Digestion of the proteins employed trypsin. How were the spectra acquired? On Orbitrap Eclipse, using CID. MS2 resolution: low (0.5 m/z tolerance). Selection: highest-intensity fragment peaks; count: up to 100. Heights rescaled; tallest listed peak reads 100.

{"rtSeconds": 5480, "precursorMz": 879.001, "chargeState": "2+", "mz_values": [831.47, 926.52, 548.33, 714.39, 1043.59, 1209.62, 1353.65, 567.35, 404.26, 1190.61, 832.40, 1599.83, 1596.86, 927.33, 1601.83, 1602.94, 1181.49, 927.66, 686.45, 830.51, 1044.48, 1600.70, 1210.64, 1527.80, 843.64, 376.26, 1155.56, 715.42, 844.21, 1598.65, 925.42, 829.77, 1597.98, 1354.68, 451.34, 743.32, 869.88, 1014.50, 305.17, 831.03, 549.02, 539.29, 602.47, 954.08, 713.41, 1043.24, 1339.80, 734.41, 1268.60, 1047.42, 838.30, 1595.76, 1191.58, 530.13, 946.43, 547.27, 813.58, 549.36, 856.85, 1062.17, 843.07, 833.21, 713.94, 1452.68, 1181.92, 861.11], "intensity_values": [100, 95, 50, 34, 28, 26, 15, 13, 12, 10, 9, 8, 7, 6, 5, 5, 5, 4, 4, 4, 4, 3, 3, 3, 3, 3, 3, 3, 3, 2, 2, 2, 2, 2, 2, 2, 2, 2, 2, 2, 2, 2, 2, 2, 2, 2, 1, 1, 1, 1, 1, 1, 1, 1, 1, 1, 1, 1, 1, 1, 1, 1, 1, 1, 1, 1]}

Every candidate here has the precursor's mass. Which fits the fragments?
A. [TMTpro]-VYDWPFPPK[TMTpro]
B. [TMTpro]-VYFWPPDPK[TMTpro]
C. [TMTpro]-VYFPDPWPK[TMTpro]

Which one? C, [TMTpro]-VYFPDPWPK[TMTpro].

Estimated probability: 99%
Peak labels: [(376.26, "a1"), (404.26, "b1"), (451.34, "y1"), (548.33, "y2"), (567.35, "b2"), (686.45, "a3"), (714.39, "b3"), (715.42, "b3 iso1"), (734.41, "y3"), (831.47, "y4"), (832.40, "y4 iso1"), (926.52, "b5"), (927.33, "b5 iso1"), (1043.59, "y6"), (1044.48, "y6 iso1"), (1190.61, "y7"), (1209.62, "b7"), (1210.64, "b7 iso1"), (1353.65, "y8"), (1354.68, "y8 iso1")]